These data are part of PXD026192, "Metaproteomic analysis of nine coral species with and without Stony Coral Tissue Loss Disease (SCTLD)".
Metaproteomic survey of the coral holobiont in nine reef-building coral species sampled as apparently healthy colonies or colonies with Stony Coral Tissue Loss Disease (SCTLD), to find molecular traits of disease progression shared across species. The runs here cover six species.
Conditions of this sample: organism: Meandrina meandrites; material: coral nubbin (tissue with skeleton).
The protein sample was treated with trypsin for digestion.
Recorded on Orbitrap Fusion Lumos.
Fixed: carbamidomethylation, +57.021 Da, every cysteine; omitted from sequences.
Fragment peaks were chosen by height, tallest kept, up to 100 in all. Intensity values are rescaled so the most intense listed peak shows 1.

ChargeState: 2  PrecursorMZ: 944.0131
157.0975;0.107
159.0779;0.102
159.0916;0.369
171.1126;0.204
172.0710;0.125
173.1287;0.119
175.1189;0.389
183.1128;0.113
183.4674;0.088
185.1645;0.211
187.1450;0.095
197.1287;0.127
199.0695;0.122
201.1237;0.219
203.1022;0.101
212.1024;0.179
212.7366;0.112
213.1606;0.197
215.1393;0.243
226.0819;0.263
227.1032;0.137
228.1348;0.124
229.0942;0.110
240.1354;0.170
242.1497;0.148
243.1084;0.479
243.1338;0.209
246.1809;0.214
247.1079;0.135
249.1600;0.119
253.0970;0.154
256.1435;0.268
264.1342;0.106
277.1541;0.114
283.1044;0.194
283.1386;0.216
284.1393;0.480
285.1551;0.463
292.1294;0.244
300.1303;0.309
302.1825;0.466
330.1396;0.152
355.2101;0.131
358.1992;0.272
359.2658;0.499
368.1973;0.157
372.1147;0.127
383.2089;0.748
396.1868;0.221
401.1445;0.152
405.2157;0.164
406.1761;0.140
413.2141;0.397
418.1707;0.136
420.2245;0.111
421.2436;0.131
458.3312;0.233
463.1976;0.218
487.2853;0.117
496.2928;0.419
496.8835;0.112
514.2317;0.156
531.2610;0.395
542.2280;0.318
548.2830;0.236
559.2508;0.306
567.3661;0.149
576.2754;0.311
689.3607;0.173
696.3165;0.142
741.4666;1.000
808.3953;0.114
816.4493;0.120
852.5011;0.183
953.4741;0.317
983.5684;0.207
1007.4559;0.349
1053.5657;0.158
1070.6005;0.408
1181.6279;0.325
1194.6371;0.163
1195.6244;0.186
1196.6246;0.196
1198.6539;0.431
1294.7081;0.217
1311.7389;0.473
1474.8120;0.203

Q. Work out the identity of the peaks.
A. y2 (246.18); y3 (359.27); y4 (458.33); y6 (741.47); y8 (983.57); y9 (1070.60); y10 (1198.65); y11 (1311.74); y12 (1474.81); b2 (171.11); b3 (285.16); b4 (413.21); b5 (576.28); b6 (689.36); y7-NH3 (852.50); y9-NH3 (1053.57); y10-NH3 (1181.63); y11-NH3 (1294.71); b4-NH3 (396.19); b5-NH3 (559.25); a5 (548.28); int. GNQ (300.13); int. QSN (330.14); int. PWV (383.21); int. QYI (405.22); int. PWVL (496.29); imm. W (159.09)

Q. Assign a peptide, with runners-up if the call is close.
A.
1. LGNQYIQSNQPWVLVK	99%

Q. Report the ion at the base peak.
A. m/z 741.4666 represents y6, namely the last 6 residues (PWVLVK), charge 1+.

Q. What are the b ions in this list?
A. b2, b3, b4, b5 and b6.

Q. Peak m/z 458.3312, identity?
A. What appears at m/z 458.3312 is y4, namely the last 4 residues (VLVK), charge 1+.

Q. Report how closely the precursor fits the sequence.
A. theoretical_mz=944.0098; error=+3.5 ppm.